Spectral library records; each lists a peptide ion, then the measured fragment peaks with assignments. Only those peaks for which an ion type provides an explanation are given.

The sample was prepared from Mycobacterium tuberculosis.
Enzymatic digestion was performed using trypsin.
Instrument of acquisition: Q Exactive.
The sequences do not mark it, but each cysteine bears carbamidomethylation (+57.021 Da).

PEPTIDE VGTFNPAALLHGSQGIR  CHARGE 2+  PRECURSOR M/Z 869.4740
[110.072, 33] = immonium H;
[120.082, 28] = immonium F;
[129.103, 14] = a2;
[157.096, 8] = b2;
[169.096, 18] = int. PA;
[175.118, 47] = y1;
[240.135, 19] = b3-H2O;
[249.120, 9] = int. TF;
[258.143, 20] = b3;
[353.219, 19] = int. PAAL;
[354.176, 11] = int. NPAA;
[502.223, 16] = b5-NH3;
[560.313, 9] = y5;
[617.338, 34] = y6;
[754.392, 48] = y7;
[867.471, 38] = y8;
[980.550, 34] = y9;
[1051.603, 33] = y10;
[1122.629, 13] = y11;
[1219.684, 100] = y12;
[1333.747, 12] = y13
ID confidence: 99%